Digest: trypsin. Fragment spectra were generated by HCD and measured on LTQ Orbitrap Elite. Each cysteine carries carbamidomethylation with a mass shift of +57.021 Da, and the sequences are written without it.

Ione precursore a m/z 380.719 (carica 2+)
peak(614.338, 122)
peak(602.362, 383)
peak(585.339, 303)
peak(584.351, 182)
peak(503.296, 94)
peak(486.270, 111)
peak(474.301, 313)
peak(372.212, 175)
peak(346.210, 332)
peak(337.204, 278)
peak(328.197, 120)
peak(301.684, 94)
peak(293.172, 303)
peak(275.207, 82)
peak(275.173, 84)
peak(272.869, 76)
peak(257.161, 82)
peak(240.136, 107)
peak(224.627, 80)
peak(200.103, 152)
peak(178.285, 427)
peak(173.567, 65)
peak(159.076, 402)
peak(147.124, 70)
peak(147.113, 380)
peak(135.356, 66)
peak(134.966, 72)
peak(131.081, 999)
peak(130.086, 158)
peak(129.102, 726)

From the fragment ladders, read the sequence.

In neutral form, the 2+ precursor at m/z 380.719 has a mass of 759.423 Da.

y series, reading in from the C-terminus, initial value water plus a proton (19.018):
y1 147.113: +128.095 = K
y2 275.173: +128.060 = Q
y3 346.210: +71.037 = A
y4 474.301: +128.091 = K
y5 602.362: +128.061 = Q
From the end of the y ladder to the whole peptide (MH+): 158.07 = a gap that fits A + S, or G + T (order open)

Starting from a proton (1.007), the b series reads from the N-terminus:
b2 159.076: +158.069 = a gap that fits A + S, or G + T (order open)
b 486.270: +327.194 = a gap, left open
From the last b ion up to MH+ less water: 256.15 = a gap that fits K + Q (order open)

Sequence with mass gaps: (158.069 Da)QKAQK.

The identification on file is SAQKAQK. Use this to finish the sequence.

SA accounts for the 158.069 gap (calc. 158.069).
The peptide's calculated mass is 759.424 Da.

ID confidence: 99%
Fragment matches: y1 = 147.113 | y2 = 275.173 | y3 = 346.210 | y4 = 474.301 | y5 = 602.362 | y5^2 = 301.684 | y6^2 = 337.204 | b2 = 159.076 | b5 = 486.270 | y1-H2O = 129.102 | y1-NH3 = 130.086 | y2-H2O = 257.161 | y3-H2O = 328.197 | y5-NH3 = 585.339 | y5-NH3^2 = 293.172 | a2 = 131.081 | p-NH3^2 = 372.212 | internal-AQ = 200.103